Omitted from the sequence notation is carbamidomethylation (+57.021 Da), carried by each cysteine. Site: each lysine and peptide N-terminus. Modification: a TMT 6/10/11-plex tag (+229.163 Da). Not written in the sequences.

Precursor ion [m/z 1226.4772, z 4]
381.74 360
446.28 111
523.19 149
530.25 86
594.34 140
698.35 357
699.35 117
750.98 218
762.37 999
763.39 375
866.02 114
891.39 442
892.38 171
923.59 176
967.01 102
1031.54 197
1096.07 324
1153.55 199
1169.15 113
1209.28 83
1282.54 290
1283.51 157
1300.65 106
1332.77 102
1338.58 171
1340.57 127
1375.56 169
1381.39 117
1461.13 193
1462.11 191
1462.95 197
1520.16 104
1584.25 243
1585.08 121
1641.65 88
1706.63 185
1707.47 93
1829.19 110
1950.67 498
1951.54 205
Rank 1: KEDS[+79.9663]DEEEDDDSEEDEEDDEDEDEDEDEIEPAAM[+15.9949]K
Posterior probability: 0.85
Runners-up: KEDSDEEEDDDS[+79.9663]EEDEEDDEDEDEDEDEIEPAAM[+15.9949]K (prob. 0.10)
Same sequence; the site is what is uncertain.
Modifications: phosphorylation on S4 and oxidation on M34
Monoisotopic mass: 4901.8857 Da
Error: -1.2 ppm
Cleavages seen: 15 of 34
Taxon: Homo sapiens
Fragment annotation (top candidate):
y5^2+	381.74
y6^2+	446.28
y2	523.19
y3	594.34
b2-H2O	698.35
b2-H2O M+1	699.35
b8^2+	750.98
y5	762.37
y5 M+1	763.39
b10^2+	866.02
y6	891.39
y6 M+1	892.38
b11^2+	923.59
b12^2+	967.01
b13^2+	1031.54
b14^2+	1096.07
b15^2+	1153.55
b16-H3PO4^2+	1169.15
b17^2+	1282.54
b22^2+	1584.25
b23^2+	1641.65
b28^2+	1950.67

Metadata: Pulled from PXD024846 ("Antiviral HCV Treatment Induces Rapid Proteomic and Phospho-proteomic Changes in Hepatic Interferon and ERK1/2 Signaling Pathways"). The material is from Homo sapiens. The sample: material: liver biopsy; clinical group: chronic hepatitis C virus infection; treatment: before and after direct-acting antiviral therapy mixed in TMT plex. For these measurements the instrument was Orbitrap Fusion. Low-resolution MS/MS; allow 0.5 m/z on fragment masses.